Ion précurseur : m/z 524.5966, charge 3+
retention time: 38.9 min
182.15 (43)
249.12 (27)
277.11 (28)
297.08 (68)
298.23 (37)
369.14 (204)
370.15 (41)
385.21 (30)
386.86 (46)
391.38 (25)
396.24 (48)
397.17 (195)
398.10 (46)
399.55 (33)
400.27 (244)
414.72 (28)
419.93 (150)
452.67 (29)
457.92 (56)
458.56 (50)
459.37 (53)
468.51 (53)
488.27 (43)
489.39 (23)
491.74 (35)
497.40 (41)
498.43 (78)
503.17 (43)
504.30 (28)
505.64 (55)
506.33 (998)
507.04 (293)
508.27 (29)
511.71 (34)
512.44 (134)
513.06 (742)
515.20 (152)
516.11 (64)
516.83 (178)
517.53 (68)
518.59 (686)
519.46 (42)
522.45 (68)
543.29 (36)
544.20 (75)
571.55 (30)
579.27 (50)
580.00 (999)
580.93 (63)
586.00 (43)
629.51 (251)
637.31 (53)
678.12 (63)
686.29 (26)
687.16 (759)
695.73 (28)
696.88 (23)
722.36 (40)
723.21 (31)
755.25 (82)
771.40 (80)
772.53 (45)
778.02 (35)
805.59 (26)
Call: QADVFPDR[+6.0201]DHFGR[+6.0201]
Confidence: high
Other candidates: none
Mods: a heavy SILAC label on R8 and a heavy SILAC label on R13 | Formula: C56[13C]12H98N22O21 | Explained intensity: 57% | Backbone bonds with an ion: 7 of 12 | Protein: Methylcrotonoyl-CoA carboxylase beta chain, mitochondrial (MCCC2, Q9HCC0) | Organism: Homo sapiens | Observed mass: 1570.768 Da | Residues the ladder does not order: Q1-A2, P6-D7, D9-H10, F11-R13
Annotation:
mz,ion
580.00,y9++
506.33,y8++
687.16,y11++
518.59,precursor-H2O+++
629.51,y10++
400.27,y6++
397.17,b4-NH3
516.83,b9-H2O++
419.93,y10+++
755.25,b7-H2O
637.31,y5
398.10,b4-NH3 13C
385.21,y3

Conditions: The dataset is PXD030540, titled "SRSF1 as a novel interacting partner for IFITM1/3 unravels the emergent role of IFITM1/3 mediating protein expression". organism=Homo sapiens. Sample conditions: strain: SiHa; material: cell lysate streptavidin pull-down eluate; time: 24 h after transfection; extract: streptavidin affinity purification; silac mix: SBP-IFITM1 pull-down vs SBP-empty vector pull-down. The peptides result from digestion with trypsin. For these measurements the instrument was LTQ Orbitrap Elite and fragmentation was done by CID. Expect fragment mass errors of up to 0.5 m/z.